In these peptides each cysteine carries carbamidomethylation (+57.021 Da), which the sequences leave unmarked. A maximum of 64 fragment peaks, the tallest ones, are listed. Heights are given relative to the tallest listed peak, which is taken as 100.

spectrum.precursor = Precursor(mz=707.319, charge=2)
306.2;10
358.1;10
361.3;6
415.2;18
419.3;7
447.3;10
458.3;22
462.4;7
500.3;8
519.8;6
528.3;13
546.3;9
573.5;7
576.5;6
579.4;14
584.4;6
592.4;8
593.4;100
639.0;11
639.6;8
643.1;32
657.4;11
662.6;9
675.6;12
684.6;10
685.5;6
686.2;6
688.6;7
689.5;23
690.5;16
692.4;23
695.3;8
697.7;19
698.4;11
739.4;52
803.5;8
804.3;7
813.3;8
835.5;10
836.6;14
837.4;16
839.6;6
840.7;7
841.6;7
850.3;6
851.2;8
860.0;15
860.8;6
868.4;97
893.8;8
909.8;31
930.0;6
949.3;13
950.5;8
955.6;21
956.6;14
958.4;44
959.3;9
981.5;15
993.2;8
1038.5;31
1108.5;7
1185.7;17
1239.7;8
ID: EVFGLECCIMR
Assignment confidence: 0.99
Not ruled out: none found
Monoisotopic mass: 1412.6251 Da; Explained intensity: 48%; Bond coverage: 10 of 10; From protein: Fe(3+)-citrate import ATP-binding protein YfmF (yfmF, O34510); Species: Bacillus subtilis; Measured neutral mass: 1412.623 Da
Fragment assignments:
306.2 → y2
415.2 → b4-H2O
419.3 → y3
519.8 → y8²⁺
528.3 → b5-H2O
546.3 → b5
579.4 → y4
584.4 → y9-H2O²⁺
593.4 → y9²⁺
643.1 → y10²⁺
657.4 → b6-H2O
698.4 → precursor-H2O²⁺
739.4 → y5
835.5 → b7
868.4 → y6
981.5 → y7
1038.5 → y8
1108.5 → b9
1185.7 → y9
1239.7 → b10

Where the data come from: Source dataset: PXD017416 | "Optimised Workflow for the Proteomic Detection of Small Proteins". Biological source: Bacillus subtilis subsp. subtilis str. 168. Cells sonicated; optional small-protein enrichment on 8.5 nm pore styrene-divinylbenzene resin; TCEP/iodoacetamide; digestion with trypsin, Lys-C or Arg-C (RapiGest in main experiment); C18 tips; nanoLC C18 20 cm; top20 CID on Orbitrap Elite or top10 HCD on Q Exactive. For digestion, trypsin was used. The peptide ions were fragmented by CID. MS2 resolution: low (0.5 m/z tolerance).